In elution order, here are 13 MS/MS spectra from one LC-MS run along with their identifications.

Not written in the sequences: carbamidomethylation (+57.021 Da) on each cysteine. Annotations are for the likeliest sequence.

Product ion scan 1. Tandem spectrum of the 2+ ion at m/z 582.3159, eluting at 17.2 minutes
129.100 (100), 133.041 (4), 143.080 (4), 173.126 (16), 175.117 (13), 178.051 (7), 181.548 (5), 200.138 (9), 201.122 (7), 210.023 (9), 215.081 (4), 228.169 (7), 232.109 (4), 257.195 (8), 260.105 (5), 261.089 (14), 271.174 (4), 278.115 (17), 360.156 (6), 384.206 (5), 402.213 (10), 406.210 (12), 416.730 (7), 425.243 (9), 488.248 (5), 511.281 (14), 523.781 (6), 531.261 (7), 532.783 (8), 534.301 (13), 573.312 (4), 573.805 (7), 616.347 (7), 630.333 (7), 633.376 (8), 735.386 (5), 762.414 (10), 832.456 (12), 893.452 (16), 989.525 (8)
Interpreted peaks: 133.041 immonium C(cam); 143.080 b(2); 260.105 y(2)-H2O; 271.174 b(3); 278.115 y(2); 360.156 int MEV; 384.206 b(4)-H2O; 402.213 b(4); 406.210 y(3); 488.248 int KMEV; 511.281 y(8) 2+; 523.781 b(9) 2+; 531.261 b(5); 534.301 y(4); 573.312 precursor-H2O 2+; 573.805 precursor-NH3 2+; 616.347 y(5)-NH3; 630.333 b(6); 633.376 y(5); 762.414 y(6); 893.452 y(7)
Match: AAKMEVKKCV, probability 0.99
Precursor error: -2.6 ppm | Bond coverage: 8 of 9

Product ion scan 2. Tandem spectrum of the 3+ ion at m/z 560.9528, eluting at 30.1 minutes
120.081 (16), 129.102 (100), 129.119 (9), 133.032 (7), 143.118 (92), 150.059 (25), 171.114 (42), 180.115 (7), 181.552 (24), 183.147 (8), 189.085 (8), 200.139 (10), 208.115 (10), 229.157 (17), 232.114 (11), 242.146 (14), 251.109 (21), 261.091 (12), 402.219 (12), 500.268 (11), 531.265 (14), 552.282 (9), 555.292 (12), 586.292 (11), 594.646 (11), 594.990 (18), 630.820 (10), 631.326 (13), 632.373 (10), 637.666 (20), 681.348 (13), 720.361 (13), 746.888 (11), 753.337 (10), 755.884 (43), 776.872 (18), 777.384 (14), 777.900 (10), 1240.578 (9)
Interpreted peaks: 143.118 a(2); 150.059 y(1); 171.114 b(2); 242.146 b(3); 251.109 y(2); 402.219 int AAKM; 555.292 b(6)-NH3; 720.361 y(12) 2+; 746.888 y(13)-H2O 2+; 753.337 y(6); 755.884 y(13) 2+; 1240.578 y(10)
Match: AVAAKMEVKKCVDTM, probability 0.90
Precursor error: -2.6 ppm | Bond coverage: 6 of 14

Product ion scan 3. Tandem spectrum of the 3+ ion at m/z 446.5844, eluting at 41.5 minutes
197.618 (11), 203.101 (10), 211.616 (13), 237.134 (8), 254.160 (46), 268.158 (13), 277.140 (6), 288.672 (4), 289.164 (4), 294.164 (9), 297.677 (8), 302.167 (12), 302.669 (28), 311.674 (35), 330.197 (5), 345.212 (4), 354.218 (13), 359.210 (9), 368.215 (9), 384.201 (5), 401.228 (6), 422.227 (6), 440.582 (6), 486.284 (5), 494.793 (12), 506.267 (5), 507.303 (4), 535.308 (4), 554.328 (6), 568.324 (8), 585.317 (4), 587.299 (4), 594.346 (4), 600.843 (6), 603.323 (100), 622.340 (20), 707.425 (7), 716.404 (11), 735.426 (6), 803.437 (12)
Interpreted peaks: 203.101 y(2); 211.616 b(3) 2+; 254.160 int PR; 268.158 b(4) 2+; 277.140 b(2)-NH3; 294.164 b(2); 302.167 y(5) 2+; 302.669 b(5)-H2O 2+; 311.674 b(5) 2+; 359.210 b(6)-H2O 2+; 368.215 b(6) 2+; 401.228 int PRF; 422.227 b(3); 440.582 precursor-H2O 3+; 486.284 b(8)-NH3 2+; 494.793 b(8) 2+; 506.267 y(4); 535.308 b(4); 568.324 b(9) 2+; 585.317 y(5)-H2O; 594.346 a(5); 600.843 y(10) 2+; 603.323 y(5); 622.340 b(5); 707.425 a(6); 716.404 y(6); 735.426 b(6); 803.437 y(7)
Match: HRQLSLPRFPS, probability 0.99
Precursor error: -3.8 ppm | Bond coverage: 9 of 10

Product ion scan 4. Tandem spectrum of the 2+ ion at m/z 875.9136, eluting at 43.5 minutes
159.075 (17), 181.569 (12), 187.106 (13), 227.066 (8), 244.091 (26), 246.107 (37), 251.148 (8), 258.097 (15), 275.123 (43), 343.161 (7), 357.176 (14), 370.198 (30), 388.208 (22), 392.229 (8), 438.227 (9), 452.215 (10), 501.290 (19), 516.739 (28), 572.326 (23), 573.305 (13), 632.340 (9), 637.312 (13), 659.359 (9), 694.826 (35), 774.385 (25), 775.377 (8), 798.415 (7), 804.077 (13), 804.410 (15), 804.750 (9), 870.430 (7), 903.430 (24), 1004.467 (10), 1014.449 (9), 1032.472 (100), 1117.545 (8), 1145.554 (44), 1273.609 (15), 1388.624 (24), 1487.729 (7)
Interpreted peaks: 159.075 y(2)-H2O; 187.106 int VS; 244.091 int QD; 246.107 y(3)-H2O; 251.148 int HL; 275.123 b(2); 343.161 int QDV; 357.176 int IQD; 370.198 b(3)-H2O; 388.208 b(3); 452.215 b(8) 2+; 501.290 b(4); 516.739 b(9) 2+; 572.326 b(5); 637.312 b(11) 2+; 659.359 b(6); 694.826 b(12) 2+; 774.385 b(7); 903.430 b(8); 1014.449 b(9)-H2O; 1032.472 b(9); 1145.554 b(10); 1273.609 b(11); 1388.624 b(12); 1487.729 b(13)
Match: HHLLASDEEIQDVSGT, probability 0.99
Precursor error: -2.5 ppm | Bond coverage: 12 of 15

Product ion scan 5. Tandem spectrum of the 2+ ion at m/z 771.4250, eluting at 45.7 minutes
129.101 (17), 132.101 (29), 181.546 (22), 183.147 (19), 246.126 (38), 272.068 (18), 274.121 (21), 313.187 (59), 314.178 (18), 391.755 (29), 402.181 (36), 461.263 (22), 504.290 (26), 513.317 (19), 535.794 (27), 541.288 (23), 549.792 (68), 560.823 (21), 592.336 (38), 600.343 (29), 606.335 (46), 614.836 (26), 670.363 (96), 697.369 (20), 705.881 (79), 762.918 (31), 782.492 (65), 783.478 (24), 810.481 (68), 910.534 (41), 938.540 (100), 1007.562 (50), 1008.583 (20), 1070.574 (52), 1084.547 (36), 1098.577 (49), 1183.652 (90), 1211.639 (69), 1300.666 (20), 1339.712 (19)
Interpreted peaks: 132.101 y(1); 246.126 int CI-CO; 274.121 int CI; 313.187 y(3)-H2O; 402.181 int IQC; 461.263 b(8)-NH3 2+; 513.317 b(4); 549.792 b(9) 2+; 600.343 b(5); 606.335 b(10) 2+; 670.363 b(11) 2+; 697.369 b(12)-NH3 2+; 705.881 b(12) 2+; 762.918 precursor-NH3 2+; 782.492 a(7); 810.481 b(7); 938.540 b(8); 1070.574 a(9); 1098.577 b(9); 1183.652 a(10); 1211.639 b(10); 1300.666 y(11); 1339.712 b(11)
Match: IKRDSPIQCIQAI, probability 0.99
Precursor error: -2.7 ppm | Bond coverage: 9 of 12

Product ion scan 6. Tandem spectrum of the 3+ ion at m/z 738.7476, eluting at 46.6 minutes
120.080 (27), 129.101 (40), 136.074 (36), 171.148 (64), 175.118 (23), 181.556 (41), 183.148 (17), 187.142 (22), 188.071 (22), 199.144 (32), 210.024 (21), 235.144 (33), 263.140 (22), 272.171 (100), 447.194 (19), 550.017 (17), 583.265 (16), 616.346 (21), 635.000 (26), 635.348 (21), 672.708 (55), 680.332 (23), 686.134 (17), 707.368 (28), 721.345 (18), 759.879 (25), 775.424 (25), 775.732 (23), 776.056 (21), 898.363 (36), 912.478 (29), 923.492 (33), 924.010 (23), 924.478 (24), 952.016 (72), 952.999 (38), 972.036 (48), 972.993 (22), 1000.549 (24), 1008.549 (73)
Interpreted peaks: 171.148 a(2); 175.118 y(1); 199.144 b(2); 272.171 y(2); 923.492 y(15) 2+; 952.016 y(16) 2+; 972.036 b(17) 2+; 1008.549 y(17) 2+
Match: VVLGPIQLQTPPRREEEPR, probability 0.90
Precursor error: -3.2 ppm | Bond coverage: 5 of 18

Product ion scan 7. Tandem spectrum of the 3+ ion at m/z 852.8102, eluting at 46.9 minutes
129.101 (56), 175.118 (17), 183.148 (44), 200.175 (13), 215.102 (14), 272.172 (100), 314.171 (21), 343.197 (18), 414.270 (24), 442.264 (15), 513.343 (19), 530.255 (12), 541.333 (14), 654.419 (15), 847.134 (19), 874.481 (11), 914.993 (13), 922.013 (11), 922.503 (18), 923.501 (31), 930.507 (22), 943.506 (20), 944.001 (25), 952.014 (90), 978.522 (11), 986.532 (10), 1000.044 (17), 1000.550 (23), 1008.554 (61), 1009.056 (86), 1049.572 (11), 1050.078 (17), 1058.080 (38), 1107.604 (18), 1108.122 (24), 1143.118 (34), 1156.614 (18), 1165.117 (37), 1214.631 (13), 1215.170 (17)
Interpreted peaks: 175.118 y(1); 200.175 a(2); 215.102 int VD; 272.172 y(2); 314.171 int VDV; 343.197 b(3); 414.270 a(4); 442.264 b(4); 530.255 y(4); 541.333 b(5); 654.419 b(6); 847.134 precursor-NH3 3+; 914.993 y(15)-NH3 2+; 923.501 y(15) 2+; 943.506 y(16)-NH3 2+; 944.001 y(16)-NH3 2+ isotope; 952.014 y(16) 2+; 1000.044 y(17)-NH3 2+; 1000.550 y(17)-NH3 2+ isotope; 1008.554 y(17) 2+; 1009.056 y(17) 2+ isotope; 1049.572 y(18)-NH3 2+; 1050.078 y(18)-NH3 2+ isotope; 1058.080 y(18) 2+; 1107.604 y(19) 2+; 1143.118 b(20) 2+; 1156.614 y(20)-NH3 2+; 1165.117 y(20) 2+
Match: KVDVVLGPIQLQTPPRREEEPR, probability 0.90
Precursor error: -3.8 ppm | Bond coverage: 9 of 21

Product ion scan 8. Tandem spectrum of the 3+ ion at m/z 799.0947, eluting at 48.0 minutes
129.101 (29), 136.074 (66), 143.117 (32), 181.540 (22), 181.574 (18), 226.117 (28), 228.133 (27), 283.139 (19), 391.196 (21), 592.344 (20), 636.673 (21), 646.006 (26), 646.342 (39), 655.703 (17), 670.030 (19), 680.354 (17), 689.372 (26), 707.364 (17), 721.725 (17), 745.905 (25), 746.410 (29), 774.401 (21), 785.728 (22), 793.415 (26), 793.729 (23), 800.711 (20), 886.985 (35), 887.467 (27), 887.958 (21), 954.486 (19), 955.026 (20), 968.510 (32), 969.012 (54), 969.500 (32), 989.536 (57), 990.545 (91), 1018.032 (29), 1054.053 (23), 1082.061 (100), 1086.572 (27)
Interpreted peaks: 136.074 immonium Y; 228.133 int VAG; 283.139 int GPQ; 391.196 int QYV; 680.354 b(11)-H2O 2+; 689.372 b(11) 2+; 745.905 b(12) 2+; 746.410 b(12) 2+ isotope; 793.415 precursor-NH3 3+; 886.985 b(15) 2+; 887.467 y(9)-H2O; 968.510 b(16) 2+; 969.012 b(16) 2+ isotope; 1018.032 b(17) 2+; 1082.061 b(19) 2+; 1086.572 b(9)
Match: RLHGKTTYEKYLGPQYVAGIT, probability 0.90
Precursor error: -3.0 ppm | Bond coverage: 7 of 20

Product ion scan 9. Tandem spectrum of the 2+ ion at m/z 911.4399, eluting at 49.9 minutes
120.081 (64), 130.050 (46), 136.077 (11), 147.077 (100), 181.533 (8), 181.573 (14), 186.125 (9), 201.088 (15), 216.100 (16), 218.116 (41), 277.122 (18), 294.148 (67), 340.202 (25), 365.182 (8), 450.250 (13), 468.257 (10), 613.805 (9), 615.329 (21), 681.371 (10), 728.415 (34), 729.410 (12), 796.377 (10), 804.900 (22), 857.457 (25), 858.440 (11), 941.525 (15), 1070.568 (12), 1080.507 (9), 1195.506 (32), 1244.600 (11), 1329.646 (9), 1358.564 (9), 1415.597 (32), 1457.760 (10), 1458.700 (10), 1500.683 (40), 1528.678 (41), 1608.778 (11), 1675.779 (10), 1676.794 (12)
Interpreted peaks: 120.081 immonium F; 130.050 y(1)-NH3; 147.077 y(1); 186.125 a(3); 201.088 y(2)-NH3; 218.116 y(2); 277.122 int EF; 340.202 int PGGK; 365.182 y(3); 468.257 int PGGKQ; 615.329 int PGGKQF; 681.371 b(8); 796.377 y(15)-NH3 2+; 804.900 y(15) 2+; 941.525 b(10); 1070.568 b(11); 1608.778 y(15)
Match: GGVPGGKQFIENGSEFAQ, probability 0.90
Precursor error: -2.2 ppm | Bond coverage: 7 of 17
Likely co-fragmented peptide: TNYNAGDRSTDYGIFQ, 2+, precursor 911.40. Ions: 216.100 b(2); 294.148 y(2); 1195.506 b(11); 1358.564 b(12); 1415.597 b(13); 1528.678 b(14)

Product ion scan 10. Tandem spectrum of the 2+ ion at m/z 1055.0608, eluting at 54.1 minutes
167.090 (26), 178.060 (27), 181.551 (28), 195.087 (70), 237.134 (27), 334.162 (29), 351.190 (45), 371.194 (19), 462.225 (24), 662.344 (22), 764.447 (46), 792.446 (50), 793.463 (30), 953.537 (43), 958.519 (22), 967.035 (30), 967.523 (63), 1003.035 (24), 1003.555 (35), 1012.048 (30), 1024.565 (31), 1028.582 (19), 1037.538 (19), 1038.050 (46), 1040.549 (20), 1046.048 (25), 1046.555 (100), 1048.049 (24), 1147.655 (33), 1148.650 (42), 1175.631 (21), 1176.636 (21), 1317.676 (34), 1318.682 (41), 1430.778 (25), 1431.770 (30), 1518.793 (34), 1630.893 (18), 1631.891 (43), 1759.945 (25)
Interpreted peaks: 167.090 a(2); 195.087 b(2); 334.162 b(3)-NH3; 351.190 b(3); 371.194 int LQE; 462.225 b(4)-NH3; 662.344 b(6)-NH3; 792.446 b(7); 958.519 b(17)-NH3 2+; 967.035 b(17) 2+; 1028.582 b(9)-NH3; 1046.048 precursor-H2O 2+; 1046.555 precursor-NH3 2+; 1175.631 b(10)-NH3; 1176.636 b(10)-NH3 isotope; 1317.676 y(12); 1318.682 y(12) isotope; 1430.778 y(13); 1431.770 y(13) isotope; 1630.893 y(15)
Match: GHRQLSLPRFPSVSLQEAS, probability 0.90
Precursor error: -2.7 ppm | Bond coverage: 6 of 18

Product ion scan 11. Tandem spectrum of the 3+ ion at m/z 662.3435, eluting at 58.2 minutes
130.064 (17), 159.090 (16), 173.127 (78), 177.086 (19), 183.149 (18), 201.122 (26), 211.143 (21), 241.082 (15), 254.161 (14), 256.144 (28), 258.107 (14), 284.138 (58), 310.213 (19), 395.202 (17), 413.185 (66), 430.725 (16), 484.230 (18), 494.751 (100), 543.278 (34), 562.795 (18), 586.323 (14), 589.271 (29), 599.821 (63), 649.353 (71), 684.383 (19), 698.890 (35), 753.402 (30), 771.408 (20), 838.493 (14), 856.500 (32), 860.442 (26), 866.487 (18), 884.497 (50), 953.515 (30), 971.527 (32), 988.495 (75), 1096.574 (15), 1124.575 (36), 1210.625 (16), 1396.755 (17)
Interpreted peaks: 159.090 immonium W; 173.127 int SL-CO; 177.086 y(2); 183.149 int PL-CO; 201.122 int SL; 211.143 int PL; 256.144 int PW-CO; 284.138 int PW; 310.213 int PLV; 395.202 b(7) 2+; 430.725 b(8) 2+; 494.751 b(9) 2+; 543.278 b(10) 2+; 589.271 y(5); 599.821 b(11) 2+; 649.353 b(12) 2+; 698.890 b(13) 2+; 860.442 b(8); 988.495 b(9); 1396.755 b(13)
Match: HVQHSSLAQPLVVPWEAS, probability 0.90
Precursor error: -4.0 ppm | Bond coverage: 8 of 17

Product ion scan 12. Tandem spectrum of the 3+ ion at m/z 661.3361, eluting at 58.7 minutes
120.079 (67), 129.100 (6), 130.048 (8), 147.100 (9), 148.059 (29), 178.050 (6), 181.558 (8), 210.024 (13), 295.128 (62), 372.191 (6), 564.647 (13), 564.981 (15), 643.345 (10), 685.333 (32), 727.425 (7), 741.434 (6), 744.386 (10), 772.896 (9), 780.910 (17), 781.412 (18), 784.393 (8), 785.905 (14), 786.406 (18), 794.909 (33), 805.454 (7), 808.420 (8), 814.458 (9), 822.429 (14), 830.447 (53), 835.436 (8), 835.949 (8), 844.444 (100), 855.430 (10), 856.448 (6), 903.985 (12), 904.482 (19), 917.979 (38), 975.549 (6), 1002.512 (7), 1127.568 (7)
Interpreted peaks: 120.079 immonium F; 130.048 y(1)-H2O; 148.059 y(1); 295.128 y(2); 685.333 b(7); 744.386 b(14) 2+; 784.393 b(8); 785.905 b(15)-H2O 2+; 786.406 b(15)-NH3 2+; 794.909 b(15) 2+; 835.436 b(16)-H2O 2+; 844.444 b(16) 2+; 855.430 b(9); 917.979 b(17) 2+; 1002.512 b(10); 1127.568 y(9)
Match: LRDGAGDVAFIRESTVFE, probability 0.90
Precursor error: -2.0 ppm | Bond coverage: 8 of 17

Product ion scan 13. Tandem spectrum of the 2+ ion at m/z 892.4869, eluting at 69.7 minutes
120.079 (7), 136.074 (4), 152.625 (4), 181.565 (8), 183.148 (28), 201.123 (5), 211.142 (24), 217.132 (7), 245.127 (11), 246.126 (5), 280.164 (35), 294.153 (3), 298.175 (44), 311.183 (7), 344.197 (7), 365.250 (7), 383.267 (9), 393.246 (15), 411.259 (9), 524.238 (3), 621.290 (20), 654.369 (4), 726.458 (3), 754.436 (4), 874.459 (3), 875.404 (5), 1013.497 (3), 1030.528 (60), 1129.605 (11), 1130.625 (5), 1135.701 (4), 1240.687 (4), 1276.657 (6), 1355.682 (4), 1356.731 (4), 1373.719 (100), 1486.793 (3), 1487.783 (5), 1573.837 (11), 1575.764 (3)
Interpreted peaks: 120.079 immonium F; 183.148 a(2); 201.123 int LS; 211.142 b(2); 217.132 int PF-CO; 245.127 int PF; 280.164 b(3)-H2O; 298.175 b(3); 311.183 int PGR; 344.197 int PFV; 383.267 a(4); 393.246 b(4)-H2O; 411.259 b(4); 524.238 y(5); 621.290 y(6); 654.369 int PFVPGR; 726.458 a(7); 754.436 b(7); 1013.497 y(10)-NH3; 1030.528 y(10); 1129.605 y(11); 1276.657 y(12); 1373.719 y(13); 1486.793 y(14); 1573.837 y(15)
Match: PLSLPFVPGRVPPSSFS, probability 0.99
Precursor error: -4.3 ppm | Bond coverage: 8 of 16

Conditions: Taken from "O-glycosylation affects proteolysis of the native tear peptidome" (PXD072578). The sample material stems from Homo sapiens. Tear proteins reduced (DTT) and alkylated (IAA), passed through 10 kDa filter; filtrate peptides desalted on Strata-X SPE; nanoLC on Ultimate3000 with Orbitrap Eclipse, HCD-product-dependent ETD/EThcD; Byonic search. Experimental condition: material: tear fluid; extract: endogenous peptides (10 kDa filtrate). Note that the peptides were measured with no protease digestion. Spectra from Orbitrap Eclipse, fragmentation method HCD.